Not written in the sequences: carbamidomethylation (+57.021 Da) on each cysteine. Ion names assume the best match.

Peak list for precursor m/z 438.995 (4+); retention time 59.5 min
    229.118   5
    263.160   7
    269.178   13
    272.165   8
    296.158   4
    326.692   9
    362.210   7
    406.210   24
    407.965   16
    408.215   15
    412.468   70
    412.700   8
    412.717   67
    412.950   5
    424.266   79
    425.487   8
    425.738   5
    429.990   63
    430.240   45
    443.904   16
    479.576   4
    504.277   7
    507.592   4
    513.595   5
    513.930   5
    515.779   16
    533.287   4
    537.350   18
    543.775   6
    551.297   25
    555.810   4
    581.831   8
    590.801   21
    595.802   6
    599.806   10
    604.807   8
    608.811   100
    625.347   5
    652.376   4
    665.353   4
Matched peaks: int ID (229.118), b5^2+ (269.178), y5^2+ (296.158), b6^2+ (326.692), b7^2+ (362.210), y11^3+ (406.210), b4 (424.266), y12^3+ (443.904), y4 (504.277), y9^2+ (515.779), b5 (537.350), y10^2+ (551.297), b11^2+ (581.831), y11-18^2+ (599.806), y11^2+ (608.811), b12^2+ (625.347), b6 (652.376), y12^2+ (665.353)
Sequence: RAPVIDADKPVSSQ(deam)LR, 80% / another sequence or form, 20%
Measured neutral mass: 1751.951 Da

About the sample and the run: The sample under study is from Mus musculus. Recorded for this sample: material: hippocampal synaptosomes; treatment: DSSO cross-linking. Digested with trypsin. The instrument was LTQ Orbitrap, and the fragmentation method was CID.